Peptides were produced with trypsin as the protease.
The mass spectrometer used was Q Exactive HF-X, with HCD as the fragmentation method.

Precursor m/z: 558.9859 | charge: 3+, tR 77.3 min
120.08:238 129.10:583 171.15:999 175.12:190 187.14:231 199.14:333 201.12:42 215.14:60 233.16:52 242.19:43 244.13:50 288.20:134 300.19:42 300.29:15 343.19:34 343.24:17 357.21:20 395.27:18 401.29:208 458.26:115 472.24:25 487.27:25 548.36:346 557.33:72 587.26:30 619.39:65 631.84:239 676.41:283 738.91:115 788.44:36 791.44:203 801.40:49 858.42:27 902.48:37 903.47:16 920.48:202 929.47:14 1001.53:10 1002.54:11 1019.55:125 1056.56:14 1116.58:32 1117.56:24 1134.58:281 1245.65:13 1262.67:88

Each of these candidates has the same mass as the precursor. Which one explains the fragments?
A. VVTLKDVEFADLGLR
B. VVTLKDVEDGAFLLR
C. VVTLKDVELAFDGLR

VVTLKDVEDGAFLLR, candidate B.

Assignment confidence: very high, 99%
Peaks accounted for: 171.15 = a2, 548.36 = y4, 199.14 = b2, 676.41 = y6, 1134.58 = y10, 631.84 = y11^2, 120.08 = immonium F, 187.14 = int. TL-CO, 401.29 = y3, 791.44 = y7, 920.48 = y8, 175.12 = y1, 288.20 = y2, 1019.55 = y9, 458.26 = int. TLKD, 738.91 = y13^2, 1262.67 = y11, 619.39 = y5, 215.14 = int. TL, 244.13 = int. KD, 242.19 = int. LK, 201.12 = int. VT, 300.19 = b3, 902.48 = y8-H2O, 788.44 = y14^2, 343.19 = int. KDV, 472.24 = int. KDVE, 1117.56 = y10-NH3, 357.21 = int. LKD, 395.27 = b4-H2O, 343.24 = int. TLK, 1056.56 = b10, 1245.65 = y11-NH3